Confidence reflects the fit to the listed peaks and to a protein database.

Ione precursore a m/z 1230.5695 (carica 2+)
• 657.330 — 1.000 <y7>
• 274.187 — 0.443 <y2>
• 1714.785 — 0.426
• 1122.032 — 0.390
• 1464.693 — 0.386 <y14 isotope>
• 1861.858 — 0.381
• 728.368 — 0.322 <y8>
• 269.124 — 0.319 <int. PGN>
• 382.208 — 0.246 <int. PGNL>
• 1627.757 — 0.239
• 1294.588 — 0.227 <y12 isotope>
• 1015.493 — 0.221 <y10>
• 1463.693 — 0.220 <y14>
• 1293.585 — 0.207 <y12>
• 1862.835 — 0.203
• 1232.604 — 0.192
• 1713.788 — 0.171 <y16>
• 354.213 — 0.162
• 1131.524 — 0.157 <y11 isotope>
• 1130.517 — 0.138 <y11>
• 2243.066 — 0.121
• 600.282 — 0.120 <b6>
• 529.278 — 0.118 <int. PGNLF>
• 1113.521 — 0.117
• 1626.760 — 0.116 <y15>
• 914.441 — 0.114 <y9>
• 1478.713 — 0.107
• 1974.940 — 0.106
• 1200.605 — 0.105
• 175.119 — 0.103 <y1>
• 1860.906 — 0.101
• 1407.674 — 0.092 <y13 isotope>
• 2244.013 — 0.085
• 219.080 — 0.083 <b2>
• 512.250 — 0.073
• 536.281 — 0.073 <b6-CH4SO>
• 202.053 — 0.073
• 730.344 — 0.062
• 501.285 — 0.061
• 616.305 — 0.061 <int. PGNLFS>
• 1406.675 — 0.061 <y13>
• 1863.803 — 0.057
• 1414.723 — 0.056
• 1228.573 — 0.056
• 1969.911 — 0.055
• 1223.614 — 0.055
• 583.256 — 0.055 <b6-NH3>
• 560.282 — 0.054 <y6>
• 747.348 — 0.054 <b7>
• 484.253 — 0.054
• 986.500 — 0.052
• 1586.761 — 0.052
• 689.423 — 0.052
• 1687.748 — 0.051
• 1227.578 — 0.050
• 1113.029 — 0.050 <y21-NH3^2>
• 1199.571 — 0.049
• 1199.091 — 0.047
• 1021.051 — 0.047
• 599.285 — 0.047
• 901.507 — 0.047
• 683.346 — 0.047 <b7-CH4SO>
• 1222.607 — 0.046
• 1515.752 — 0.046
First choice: AM(ox)PGNLFSYGLYDTWAPGGGDVR - 99%
Modifications: oxidation on M2
Precursor mass error: +1.2 ppm
Explained intensity: 57%
Cleavages seen: 15 of 22
Source protein: Photosystem II CP43 reaction center protein (psbC, D1J6Z5)
Location: 176-198
Observed mass: 2459.124 Da
Residues the ladder does not order: A1-M2, P3-L6, G18-D21

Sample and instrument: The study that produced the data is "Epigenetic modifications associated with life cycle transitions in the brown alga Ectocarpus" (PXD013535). Source species: Ectocarpus siliculosus. Conditions of this sample: strain: Ec32; material: histones from isolated nuclei; extract: acid-extracted histones, SDS-PAGE gel band, protease digest. The protein sample was treated with trypsin for digestion. Instrument used: Q Exactive HF-X. Fragmentation used: HCD.